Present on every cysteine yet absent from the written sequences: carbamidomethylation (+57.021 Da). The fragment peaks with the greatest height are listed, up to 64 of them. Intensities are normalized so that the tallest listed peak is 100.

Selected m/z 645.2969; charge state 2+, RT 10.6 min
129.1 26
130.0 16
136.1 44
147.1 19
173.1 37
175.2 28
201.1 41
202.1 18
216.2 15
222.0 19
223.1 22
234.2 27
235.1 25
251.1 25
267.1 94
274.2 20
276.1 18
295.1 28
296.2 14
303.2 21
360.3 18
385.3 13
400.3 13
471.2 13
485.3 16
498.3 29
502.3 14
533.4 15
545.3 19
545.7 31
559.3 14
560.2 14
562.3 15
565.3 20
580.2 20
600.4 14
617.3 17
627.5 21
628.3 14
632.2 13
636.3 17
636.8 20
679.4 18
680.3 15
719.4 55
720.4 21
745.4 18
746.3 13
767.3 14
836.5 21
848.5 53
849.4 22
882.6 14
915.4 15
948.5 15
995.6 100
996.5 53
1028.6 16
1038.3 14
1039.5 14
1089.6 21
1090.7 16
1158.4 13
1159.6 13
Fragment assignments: 175.2 = y1 +R; 303.2 = y2 +K; 533.4 = y4 +TE; 719.4 = y6 +GE; 360.3 = y6++; 848.5 = y7 +E; 995.6 = y8 +F; 498.3 = y8++; 1158.4 = y9 +Y; 295.1 = b2 +MY; 267.1 = a2; 636.3 = parent-H2O++; 136.1 = immonium Y; 720.4 = y6 iso1; 849.4 = y7 iso1; 996.5 = y8 iso1
Candidates, best first:
1. MYFEGETEKR, probability 99%
Modifications: none; Molecular formula: C56H84N14O19S; Theoretical neutral mass: 1288.5758 Da; Precursor error: +2.7 ppm; Backbone bonds with an ion: 7 of 9; Protein match: Proton-translocating NADH-quinone oxidoreductase, chain N (Nmar_0286, A9A3Z8); Protein's organism: Nitrosopumilus maritimus; Precursor neutral mass: 1288.579 Da; Order not fixed by the main ion series: G5-E6, T7-E8

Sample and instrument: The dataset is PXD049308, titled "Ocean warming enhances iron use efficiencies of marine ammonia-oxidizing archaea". Material from Nitrosopumilus maritimus SCM1 was analysed. Experimental condition: strain: SCM1; material: whole cells; medium: trace metal clean medium with 1 mM ammonia. Protein cleavage by trypsin. The measurements were made on Orbitrap Fusion. Expect fragment mass errors of up to 0.5 m/z.